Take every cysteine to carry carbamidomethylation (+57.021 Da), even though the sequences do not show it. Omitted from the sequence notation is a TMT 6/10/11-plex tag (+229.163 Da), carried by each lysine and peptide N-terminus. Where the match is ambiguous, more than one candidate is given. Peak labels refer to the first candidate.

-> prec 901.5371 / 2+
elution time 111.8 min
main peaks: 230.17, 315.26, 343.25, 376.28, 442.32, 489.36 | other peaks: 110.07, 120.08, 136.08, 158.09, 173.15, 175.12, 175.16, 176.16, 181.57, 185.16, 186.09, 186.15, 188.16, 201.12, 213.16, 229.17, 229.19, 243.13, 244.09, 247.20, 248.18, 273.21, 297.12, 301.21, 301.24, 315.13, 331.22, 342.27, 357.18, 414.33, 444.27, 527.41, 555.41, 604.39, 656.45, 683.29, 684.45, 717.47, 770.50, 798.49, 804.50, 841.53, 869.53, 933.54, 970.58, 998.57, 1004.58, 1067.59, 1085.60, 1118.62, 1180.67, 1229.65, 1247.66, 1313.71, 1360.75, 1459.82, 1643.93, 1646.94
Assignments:
m/z 230.17: whole tag
m/z 343.25: b1
m/z 442.32: b2
m/z 489.36: y2
m/z 315.26: a1
m/z 376.28: y1
m/z 555.41: b3
m/z 684.45: b4
m/z 604.39: y3
m/z 798.49: b5
m/z 998.57: b7
m/z 414.33: a2
m/z 804.50: y5
m/z 1313.71: b10
m/z 869.53: b6
m/z 1085.60: b8
m/z 1247.66: y9
m/z 933.54: y6
m/z 527.41: a3
m/z 717.47: y4
m/z 1118.62: y8
m/z 1360.75: y10
m/z 1004.58: y7
m/z 1459.82: y11
m/z 656.45: a4
m/z 841.53: a6
m/z 315.13: internal ENA
m/z 185.16: internal VI-CO
m/z 1067.59: b8-H2O
m/z 970.58: a7
m/z 770.50: a5
m/z 1229.65: y9-H2O
m/z 201.12: internal SI
m/z 213.16: internal VI
m/z 243.13: internal IE
m/z 297.12: internal ENA-H2O
m/z 357.18: internal IEN
m/z 1180.67: b9-H2O
m/z 158.09: internal NA-CO
m/z 186.09: internal NA
m/z 244.09: internal EN
Best candidate: IVIENAESIDLK, 99%
Elemental formula: C75[13C]8H142N16[15N]2O25 | Monoisotopic mass: 1801.0603 Da | Mass error: -0.3 ppm | Share of listed intensity explained: 84% | Precursor neutral mass: 1801.060 Da | Order taken from the database: none

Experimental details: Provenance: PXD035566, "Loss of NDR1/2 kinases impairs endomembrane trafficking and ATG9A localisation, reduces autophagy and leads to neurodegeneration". The sample comes from Mus musculus. Sample conditions: strain: C57BL/6J background; material: hippocampus; time: postnatal day 20; extract: total proteome (phospho-enrichment flow-through), high-pH reversed-phase fraction; tmt mix: 5 control and 5 Ndr1/2 double knockout hippocampi; fraction: high-pH fraction 4. Peptides were generated by digestion with trypsin. The measurements used Orbitrap Eclipse as the mass spectrometer and HCD for fragmentation.